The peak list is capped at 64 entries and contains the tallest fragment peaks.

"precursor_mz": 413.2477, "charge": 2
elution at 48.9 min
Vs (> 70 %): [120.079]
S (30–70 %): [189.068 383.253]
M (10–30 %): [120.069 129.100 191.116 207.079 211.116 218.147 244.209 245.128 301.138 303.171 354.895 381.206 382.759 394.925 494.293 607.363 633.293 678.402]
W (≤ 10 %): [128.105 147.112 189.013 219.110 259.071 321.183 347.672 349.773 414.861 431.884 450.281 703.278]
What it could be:
#1 FALIYAK	99%
Modified residues: none
Molecular formula: C42H64N8O9
Precursor mass error: +1.5 ppm
Matched intensity: 39%
Observed mass: 824.481 Da
Order taken from the database: none
Fragment matches:
147.112  y1
218.147  y2
381.206  y3
494.293  y4
607.363  y5
678.402  y6
219.110  b2
129.100  y1-H2O
191.116  a2
120.079  immonium F

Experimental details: Organism of origin: Arabidopsis thaliana. Digestion protease: trypsin. MS/MS on Orbitrap Exploris 480, fragmentation by HCD.